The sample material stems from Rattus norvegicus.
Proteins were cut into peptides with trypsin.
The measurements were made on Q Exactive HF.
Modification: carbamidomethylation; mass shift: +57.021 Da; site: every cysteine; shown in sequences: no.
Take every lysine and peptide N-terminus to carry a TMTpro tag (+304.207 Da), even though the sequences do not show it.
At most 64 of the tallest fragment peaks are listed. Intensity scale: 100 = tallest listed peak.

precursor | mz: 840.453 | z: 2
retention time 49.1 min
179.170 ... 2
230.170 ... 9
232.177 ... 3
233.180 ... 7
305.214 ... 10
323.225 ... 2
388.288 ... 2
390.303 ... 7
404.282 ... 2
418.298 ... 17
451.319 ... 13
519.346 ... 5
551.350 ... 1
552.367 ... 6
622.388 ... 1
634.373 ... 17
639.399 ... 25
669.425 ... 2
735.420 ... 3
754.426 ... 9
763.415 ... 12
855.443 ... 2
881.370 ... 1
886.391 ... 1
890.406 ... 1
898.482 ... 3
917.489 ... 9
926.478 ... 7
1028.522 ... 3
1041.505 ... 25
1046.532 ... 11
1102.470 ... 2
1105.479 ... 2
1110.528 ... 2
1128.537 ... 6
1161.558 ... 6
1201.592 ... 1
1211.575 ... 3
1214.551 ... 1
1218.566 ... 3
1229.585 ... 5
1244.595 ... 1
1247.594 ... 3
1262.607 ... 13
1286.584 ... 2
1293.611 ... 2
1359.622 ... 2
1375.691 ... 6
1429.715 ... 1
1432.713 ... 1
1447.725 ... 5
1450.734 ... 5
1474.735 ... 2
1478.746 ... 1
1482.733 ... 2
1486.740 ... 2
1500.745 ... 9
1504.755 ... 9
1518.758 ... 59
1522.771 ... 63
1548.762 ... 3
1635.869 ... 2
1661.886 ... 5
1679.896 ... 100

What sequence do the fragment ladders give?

Given a precursor m/z of 840.453 and a charge of 2+, the neutral mass equals 1678.891 Da.

y series | from C-terminus | start H2O + H+ (19.018):
y1 451.319: +432.301 = K(+304.21)
y2 552.367: +101.048 = T
y3 639.399: +87.032 = S
y4 754.426: +115.027 = D
y5 917.489: +163.063 = Y
y6 1046.532: +129.043 = E
y7 1161.558: +115.026 = D
y8 1262.607: +101.049 = T
Spacing between the final y ion and MH+: 417.29 = L/I with the terminal +304.21

b series read N-terminus first; origin at a proton (1.007):
b1 418.298: +417.291 = L/I with the terminal +304.21
b2 519.346: +101.048 = T
b3 634.373: +115.027 = D
b4 763.415: +129.042 = E
b5 926.478: +163.063 = Y
b6 1041.505: +115.027 = D
b7 1128.537: +87.032 = S
b8 1229.585: +101.048 = T
Mass difference, last b ion to MH+ minus H2O: 432.30 = K(+304.21)

It matches LTDEYDSTK, which is 1678.891 Da by calculation. The masses do not tell L from I, so that choice is not read from the ladders.

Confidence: secure
Fragment annotation: 305.214 -> whole tag, 390.303 -> a1+, 418.298 -> b1+, 451.319 -> y1+, 519.346 -> b2+, 552.367 -> y2+, 634.373 -> b3+, 639.399 -> y3+, 735.420 -> a4+, 754.426 -> y4+, 763.415 -> b4+, 898.482 -> a5+, 917.489 -> y5+, 926.478 -> b5+, 1028.522 -> y6-H2O+, 1041.505 -> b6+, 1046.532 -> y6+, 1110.528 -> b7-H2O+, 1128.537 -> b7+, 1161.558 -> y7+, 1201.592 -> a8+, 1211.575 -> b8-H2O+, 1229.585 -> b8+, 1244.595 -> y8-H2O+, 1262.607 -> y8+, 1679.896 -> precursor+